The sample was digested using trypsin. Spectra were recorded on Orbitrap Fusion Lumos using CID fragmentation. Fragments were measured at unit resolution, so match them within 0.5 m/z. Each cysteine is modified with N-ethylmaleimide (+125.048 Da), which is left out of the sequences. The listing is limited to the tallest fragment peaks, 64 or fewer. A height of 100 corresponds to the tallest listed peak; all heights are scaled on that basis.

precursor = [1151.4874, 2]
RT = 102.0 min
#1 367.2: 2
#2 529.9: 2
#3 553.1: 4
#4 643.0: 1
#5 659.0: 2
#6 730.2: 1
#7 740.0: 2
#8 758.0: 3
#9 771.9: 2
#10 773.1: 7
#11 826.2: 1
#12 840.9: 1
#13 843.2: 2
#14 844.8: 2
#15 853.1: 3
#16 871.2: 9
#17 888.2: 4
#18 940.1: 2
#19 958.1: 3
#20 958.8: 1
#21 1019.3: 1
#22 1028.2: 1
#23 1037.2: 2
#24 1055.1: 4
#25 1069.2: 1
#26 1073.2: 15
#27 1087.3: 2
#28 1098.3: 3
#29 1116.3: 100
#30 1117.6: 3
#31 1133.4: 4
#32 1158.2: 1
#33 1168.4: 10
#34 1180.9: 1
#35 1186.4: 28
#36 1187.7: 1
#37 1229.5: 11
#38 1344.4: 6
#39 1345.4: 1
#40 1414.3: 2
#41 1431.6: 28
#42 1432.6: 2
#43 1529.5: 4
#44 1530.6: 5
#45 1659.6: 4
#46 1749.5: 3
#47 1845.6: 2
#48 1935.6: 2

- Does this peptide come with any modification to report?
  No, nothing to report.

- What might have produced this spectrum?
  ICDGEEVSDIPMDGYWYGK
Probability correct: 99%

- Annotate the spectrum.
  y4 = 553.1 | y6 = 773.1 | y7 = 888.2 | y8 = 1019.3 | y9 = 1116.3 | y10 = 1229.5 | y11 = 1344.4 | y12 = 1431.6 | y13 = 1530.6 | y14 = 1659.6 | b5 = 643.0 | b7 = 871.2 | b8 = 958.1 | b9 = 1073.2 | b10 = 1186.4 | b13 = 1529.5 | b15 = 1749.5 | b16 = 1935.6 | y9-H2O = 1098.3 | b7-H2O = 853.1 | b8-H2O = 940.1 | b9-H2O = 1055.1 | b10-H2O = 1168.4 | a7 = 843.2 | y11 13C = 1345.4 | y12 13C = 1432.6

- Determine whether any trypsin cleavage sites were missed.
  Missed cleavages: none.

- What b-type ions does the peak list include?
  b5, b7, b8, b9, b10, b13, b15 and b16.

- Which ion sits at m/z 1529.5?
  The ion at m/z 1529.5 is b13, corresponding to the first 13 residues (ICDGEEVSDIPMD), charge 1+.